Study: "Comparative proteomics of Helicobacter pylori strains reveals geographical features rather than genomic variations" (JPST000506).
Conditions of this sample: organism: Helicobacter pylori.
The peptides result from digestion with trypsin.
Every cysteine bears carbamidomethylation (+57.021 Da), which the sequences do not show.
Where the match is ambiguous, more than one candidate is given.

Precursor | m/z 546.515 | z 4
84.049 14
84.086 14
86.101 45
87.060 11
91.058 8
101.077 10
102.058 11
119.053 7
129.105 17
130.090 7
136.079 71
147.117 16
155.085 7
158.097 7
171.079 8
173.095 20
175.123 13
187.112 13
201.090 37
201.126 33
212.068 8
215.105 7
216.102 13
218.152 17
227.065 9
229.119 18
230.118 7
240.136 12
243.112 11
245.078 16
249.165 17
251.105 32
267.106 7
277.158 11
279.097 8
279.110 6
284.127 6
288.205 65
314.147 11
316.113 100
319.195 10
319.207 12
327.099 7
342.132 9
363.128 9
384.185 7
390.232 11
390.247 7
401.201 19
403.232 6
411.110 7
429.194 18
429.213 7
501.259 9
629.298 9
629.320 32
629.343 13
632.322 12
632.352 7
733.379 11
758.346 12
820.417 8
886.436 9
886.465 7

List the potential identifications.
AEDLITNNDVDYSTNQATAK
ID confidence: high

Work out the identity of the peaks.
y1 at 147.12 | y2 at 218.15 | y3 at 319.20 | y4 at 390.23 | y6 at 632.32 | y7 at 733.38 | y8 at 820.42 | b2 at 201.09 | b3 at 316.11 | b4 at 429.19 | y1-H2O at 129.11 | y1-NH3 at 130.09 | y2-NH3 at 201.13 | y4-NH3^2 at 187.11 | y5-NH3 at 501.26 | a2 at 173.10 | a4 at 401.20 | int NQA at 314.15

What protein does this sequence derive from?
LPP20 lipoprotein (lpp20, P0A0V0, Helicobacter pylori), residues 69 to 88.

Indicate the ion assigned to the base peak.
The identity of the m/z 316.113 peak is b3: the first 3 residues (AED), charge 1+.